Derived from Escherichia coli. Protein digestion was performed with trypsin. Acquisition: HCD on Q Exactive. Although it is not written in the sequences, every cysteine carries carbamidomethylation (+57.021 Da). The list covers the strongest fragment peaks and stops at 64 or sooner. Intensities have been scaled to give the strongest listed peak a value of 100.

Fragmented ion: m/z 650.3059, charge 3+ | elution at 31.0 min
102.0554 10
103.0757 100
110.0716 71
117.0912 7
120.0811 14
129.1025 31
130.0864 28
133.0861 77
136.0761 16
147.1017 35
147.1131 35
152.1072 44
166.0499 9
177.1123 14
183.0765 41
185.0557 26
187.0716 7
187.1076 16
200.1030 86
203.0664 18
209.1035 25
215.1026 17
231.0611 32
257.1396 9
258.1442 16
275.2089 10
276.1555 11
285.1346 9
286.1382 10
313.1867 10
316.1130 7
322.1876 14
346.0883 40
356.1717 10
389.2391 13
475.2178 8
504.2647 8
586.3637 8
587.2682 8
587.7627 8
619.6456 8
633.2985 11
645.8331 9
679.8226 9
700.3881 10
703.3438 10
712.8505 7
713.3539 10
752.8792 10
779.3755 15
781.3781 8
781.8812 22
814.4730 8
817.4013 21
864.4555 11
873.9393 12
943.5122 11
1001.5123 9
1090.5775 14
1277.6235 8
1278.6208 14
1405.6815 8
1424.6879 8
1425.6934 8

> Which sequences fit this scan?
DDDVVDAEFEEVK[Crotonyl]DKK
Conf.: 0.95
Other possibilities: DDDVVDAEFEEVKDK[Crotonyl]K (confidence 0.05)

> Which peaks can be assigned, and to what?
  346.0883 b3
  147.1131 y1
  231.0611 b2
  129.1025 y1-18
  130.0864 y1-17
  203.0664 a2
  187.1076 y3-17^2
  120.0811 imm(F)
  1090.5775 y8
  943.5122 y7
  703.3438 y11^2
  286.1382 internal-VDA
  102.0554 imm(E)
  752.8792 y12^2
  275.2089 y2
  645.8331 y10^2
  814.4730 y6
  586.3637 y4
  1405.6815 y11
  316.1130 internal-DAE

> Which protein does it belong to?
Chaperone protein DnaK (dnaK, P0A6Z0), residues 623 to 638.

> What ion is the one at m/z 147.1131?
The peak at m/z 147.1131 is assigned to y1, which represents the last residue (K), charge 1+.

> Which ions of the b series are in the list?
b2 and b3.